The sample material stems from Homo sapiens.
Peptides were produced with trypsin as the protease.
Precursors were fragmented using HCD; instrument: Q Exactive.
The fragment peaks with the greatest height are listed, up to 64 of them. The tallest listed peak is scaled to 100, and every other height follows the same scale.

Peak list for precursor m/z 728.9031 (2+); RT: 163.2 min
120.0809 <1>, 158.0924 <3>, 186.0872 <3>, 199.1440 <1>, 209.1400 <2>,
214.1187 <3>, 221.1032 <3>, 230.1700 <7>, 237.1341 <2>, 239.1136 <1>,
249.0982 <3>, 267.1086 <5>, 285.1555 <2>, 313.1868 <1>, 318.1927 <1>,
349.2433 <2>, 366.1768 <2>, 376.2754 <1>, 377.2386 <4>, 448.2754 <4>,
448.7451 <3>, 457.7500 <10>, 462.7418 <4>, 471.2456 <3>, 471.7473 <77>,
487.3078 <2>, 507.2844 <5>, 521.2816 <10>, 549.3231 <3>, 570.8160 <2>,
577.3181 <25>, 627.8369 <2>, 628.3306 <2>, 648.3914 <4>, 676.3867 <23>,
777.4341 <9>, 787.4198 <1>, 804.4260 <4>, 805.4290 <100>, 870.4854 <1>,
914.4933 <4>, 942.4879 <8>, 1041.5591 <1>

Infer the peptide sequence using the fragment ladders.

Neutral precursor mass: 1455.792 Da, from m/z 728.9031 at charge 2+.

The b ladder begins at 1.007 (a proton) and is read from the N-terminus:
b1 377.2386: +376.2313 = F with the terminal +229.16
b2 448.2754: +71.0368 = A
b3 577.3181: +129.0427 = E
b4 676.3867: +99.0686 = V
b5 805.4290: +129.0423 = E
b6 942.4879: +137.0589 = H
b7 1041.5591: +99.0712 = V
What remains between the final b ion and the whole peptide (MH+, less water)? 397.23 = a gap, not read here

The steps fix [+229.1629]-FAEVEHV{397.23}, where a mass stands for residues that they leave open.

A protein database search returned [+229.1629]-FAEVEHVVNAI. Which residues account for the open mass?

397.23 Da is VNAI, whose residues add up to 397.233.
The peptide's calculated mass is 1455.792 Da.

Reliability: 99%
Fragment assignments:
b5	805.4290
b6++	471.7473
b3	577.3181
b4	676.3867
b7++	521.2816
a5	777.4341
b6	942.4879
tag ion	230.1700
internal EH	267.1086
b2	448.2754
b1	377.2386
a4	648.3914
a6	914.4933
b6-H2O++	462.7418
internal VN	214.1187
internal EH-H2O	249.0982
internal NA-CO	158.0924
a3	549.3231
internal NA	186.0872
internal HV-CO	209.1400
b8++	570.8160
b9++	627.8369
internal VEH	366.1768
internal HV	237.1341
internal VNA	285.1555
a1	349.2433
internal VVN	313.1868
b7	1041.5591
internal VV	199.1440
imm. F	120.0809
b5-H2O	787.4198
internal EH-CO	239.1136